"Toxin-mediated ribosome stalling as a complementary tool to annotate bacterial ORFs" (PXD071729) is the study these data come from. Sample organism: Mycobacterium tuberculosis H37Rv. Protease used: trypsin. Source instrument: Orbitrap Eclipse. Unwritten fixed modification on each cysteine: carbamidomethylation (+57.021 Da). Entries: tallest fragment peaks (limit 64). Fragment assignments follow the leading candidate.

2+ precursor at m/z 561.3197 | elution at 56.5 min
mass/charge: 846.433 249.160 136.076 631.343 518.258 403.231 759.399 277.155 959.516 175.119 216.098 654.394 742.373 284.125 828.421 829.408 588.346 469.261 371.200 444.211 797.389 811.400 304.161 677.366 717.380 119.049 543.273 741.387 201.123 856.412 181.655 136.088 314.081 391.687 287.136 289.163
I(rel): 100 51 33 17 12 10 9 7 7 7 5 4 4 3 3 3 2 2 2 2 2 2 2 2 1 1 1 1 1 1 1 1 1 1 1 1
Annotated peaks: 175.12 (y1 +R) | 654.39 (y6) | 469.26 (y9++ +PGE)
What it could be:
1. LAPGEPAIPTR	90%
Monoisotopic mass: 1120.6241 Da; Precursor error: +0.7 ppm; Explained intensity: 4%; Backbone bonds with an ion: 3 of 10; Protein match: Nicotinate phosphoribosyltransferase pncB1 (pncB1, P9WJI9); Position in protein: 434-444; Measured neutral mass: 1120.625 Da
Likely co-fragmented peptide: YISQIDVER, 2+, precursor 561.79. Ions: 277.16 (b2) | 304.16 (y2) | 403.23 (y3) | 518.26 (y4) | 631.34 (y5) | 759.40 (y6) | 846.43 (y7) | 959.52 (y8)